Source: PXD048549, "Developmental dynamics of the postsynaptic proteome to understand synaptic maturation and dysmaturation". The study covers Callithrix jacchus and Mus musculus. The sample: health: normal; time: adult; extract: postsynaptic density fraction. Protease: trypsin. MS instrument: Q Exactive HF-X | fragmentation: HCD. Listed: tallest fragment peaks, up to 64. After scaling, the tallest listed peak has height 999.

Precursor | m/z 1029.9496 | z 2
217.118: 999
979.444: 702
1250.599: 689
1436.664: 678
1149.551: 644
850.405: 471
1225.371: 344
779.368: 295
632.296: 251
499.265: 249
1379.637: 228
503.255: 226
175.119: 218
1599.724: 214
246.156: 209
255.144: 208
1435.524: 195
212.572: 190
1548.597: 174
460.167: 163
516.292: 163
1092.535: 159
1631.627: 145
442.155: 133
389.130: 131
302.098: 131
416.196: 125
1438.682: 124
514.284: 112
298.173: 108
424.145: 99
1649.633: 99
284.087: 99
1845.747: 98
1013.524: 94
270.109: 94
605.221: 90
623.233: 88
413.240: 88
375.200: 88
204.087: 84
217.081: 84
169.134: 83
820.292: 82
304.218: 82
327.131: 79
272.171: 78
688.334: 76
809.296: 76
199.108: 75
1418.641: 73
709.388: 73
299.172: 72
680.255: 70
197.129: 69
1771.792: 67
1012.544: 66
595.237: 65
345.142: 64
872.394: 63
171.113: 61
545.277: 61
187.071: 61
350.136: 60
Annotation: 171.113 [internal-GI], 175.119 [y1], 187.071 [internal-EG], 217.081 [internal-SE], 246.156 [y2], 270.109 [b3-H2O], 284.087 [internal-EGD-H2O], 302.098 [internal-EGD], 327.131 [b4-H2O], 345.142 [b4], 350.136 [internal-YGE], 375.200 [y3], 389.130 [internal-SEGD], 442.155 [b5-H2O], 460.167 [b5], 503.255 [y4], 595.237 [a6], 605.221 [b6-H2O], 623.233 [b6], 632.296 [y5], 680.255 [b7], 779.368 [y6], 809.296 [b8], 850.405 [y7], 979.444 [y8], 1092.535 [y9], 1149.551 [y10], 1250.599 [y11], 1379.637 [y12], 1418.641 [y13-H2O], 1436.664 [y13], 1599.724 [y14], 1771.792 [y16]
Ranked matches:
- ASEGDYGETGIEAFEQEAR, probability 99%
Formula: C86H127N23O36 | Calculated mass: 2057.8814 Da | Matched intensity: 60% | Bonds covered: 16 of 18 | Order taken from the database: A1-E3